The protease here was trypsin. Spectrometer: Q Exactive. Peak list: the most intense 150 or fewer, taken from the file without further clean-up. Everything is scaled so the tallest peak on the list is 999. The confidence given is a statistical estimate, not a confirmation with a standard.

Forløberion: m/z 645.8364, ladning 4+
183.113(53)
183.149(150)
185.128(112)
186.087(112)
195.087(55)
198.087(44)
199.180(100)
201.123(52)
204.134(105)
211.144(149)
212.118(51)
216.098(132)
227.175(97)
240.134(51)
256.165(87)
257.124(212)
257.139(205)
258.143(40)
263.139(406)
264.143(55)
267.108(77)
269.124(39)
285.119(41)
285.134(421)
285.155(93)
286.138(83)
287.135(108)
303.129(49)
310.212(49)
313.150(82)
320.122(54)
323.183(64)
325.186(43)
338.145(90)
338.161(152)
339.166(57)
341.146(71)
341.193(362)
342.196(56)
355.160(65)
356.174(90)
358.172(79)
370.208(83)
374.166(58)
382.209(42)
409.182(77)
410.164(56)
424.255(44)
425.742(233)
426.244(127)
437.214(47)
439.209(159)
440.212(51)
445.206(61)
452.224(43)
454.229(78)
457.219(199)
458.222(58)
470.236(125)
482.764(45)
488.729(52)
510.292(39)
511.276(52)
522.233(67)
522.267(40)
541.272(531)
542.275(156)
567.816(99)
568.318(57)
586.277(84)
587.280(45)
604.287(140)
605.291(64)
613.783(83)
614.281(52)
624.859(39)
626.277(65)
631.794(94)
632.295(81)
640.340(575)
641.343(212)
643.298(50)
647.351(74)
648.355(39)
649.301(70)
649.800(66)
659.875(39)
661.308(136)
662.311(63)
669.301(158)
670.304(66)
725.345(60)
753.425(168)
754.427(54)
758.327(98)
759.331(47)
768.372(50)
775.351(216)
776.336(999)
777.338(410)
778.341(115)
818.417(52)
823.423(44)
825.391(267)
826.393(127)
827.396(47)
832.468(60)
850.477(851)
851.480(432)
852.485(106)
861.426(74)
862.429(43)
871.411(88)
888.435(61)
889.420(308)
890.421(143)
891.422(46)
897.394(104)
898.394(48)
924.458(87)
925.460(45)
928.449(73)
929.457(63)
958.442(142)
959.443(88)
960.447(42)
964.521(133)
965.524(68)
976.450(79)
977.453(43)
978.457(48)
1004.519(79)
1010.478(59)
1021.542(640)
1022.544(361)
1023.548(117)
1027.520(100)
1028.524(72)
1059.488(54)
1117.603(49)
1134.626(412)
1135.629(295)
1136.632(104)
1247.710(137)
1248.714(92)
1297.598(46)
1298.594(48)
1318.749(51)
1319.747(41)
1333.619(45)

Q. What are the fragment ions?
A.
y2 +GK: 204.134
y3 +H: 341.193
y4 +E: 470.236
y5 +A: 541.272
y6 +V: 640.340
y7 +L: 753.425
y8 +P: 850.477
y8^2: 425.742
y9 +N: 964.521
y9^2: 482.764
y10 +G: 1021.542
y10^2: 511.276
y11 +L: 1134.626
y11^2: 567.816
y12 +I: 1247.710
y13 +A: 1318.749
y13^2: 659.875
b2 +HF: 285.134
b3 +A: 356.174
b4 +T: 457.219
b5 +F: 604.287
b6 +G: 661.308
b7 +N(+0.98): 776.336
b8 +L: 889.420
b9 +S: 976.450
b9^2: 488.729
b12^2 +TNA: 631.794
b13 +A: 1333.619
y3-H2O: 323.183
y4-H2O: 452.224
y8-H2O: 832.468
y10-NH3: 1004.519
y11-NH3: 1117.603
b3-H2O: 338.161
b4-H2O: 439.209
b5-H2O: 586.277
b6-H2O: 643.298
b7-H2O: 758.327
b8-H2O: 871.411
b9-H2O: 958.442
b10-H2O: 1059.488
a2: 257.139
a8: 861.426
internal LS-H2O: 183.113
internal PL-CO: 183.149
internal AI: 185.128
internal NA: 186.087
internal HG: 195.087
internal TN-H2O: 198.087
internal IL-CO: 199.180
internal LS: 201.123
internal PL: 211.144
internal TN: 216.098
internal IL: 227.175
internal AAI: 256.165
internal NAA: 257.124
internal EH: 267.108
internal GNP: 269.124
internal STN-H2O: 285.119
internal LGN: 285.155
internal GN(+0.98)L: 286.138
internal TNA: 287.135
internal STN: 303.129
internal PLV: 310.212
internal FGN(+0.98): 320.122
internal NPL: 325.186
internal AEH: 338.145
internal TNAA: 358.172
internal NAAI: 370.208
internal STNA: 374.166
internal LGNP: 382.209
internal NPLV: 424.255
internal VAEH: 437.214
internal PLVAE: 510.292
internal PLVAEH: 647.351
a2 13C: 258.143
b3-H2O 13C: 339.166
y3 13C: 342.196
y8^2 13C: 426.244
b4-H2O 13C: 440.212
b4 13C: 458.222
y5 13C: 542.275
y11^2 13C: 568.318
b5-H2O 13C: 587.280
b5 13C: 605.291
b12^2 13C: 632.295
y6 13C: 641.343
internal PLVAEH 13C: 648.355
b6 13C: 662.311
y7 13C: 754.427
b7-H2O 13C: 759.331
b7 13C: 777.338
b7 13C2: 778.341
y8 13C: 851.480
y8 13C2: 852.485
a8 13C: 862.429
b8 13C: 890.421
b8 13C2: 891.422
b9-H2O 13C: 959.443
b9-H2O 13C2: 960.447
y9 13C: 965.524
b9 13C: 977.453
b9 13C2: 978.457
y10 13C: 1022.544
y10 13C2: 1023.548
y11 13C: 1135.629
y11 13C2: 1136.632
y12 13C: 1248.714
y13 13C: 1319.747

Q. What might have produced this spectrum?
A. HFATFGN(+0.98)LSTNAAILGNPLVAEHGK
Confidence: 98%
Competing matches: n/a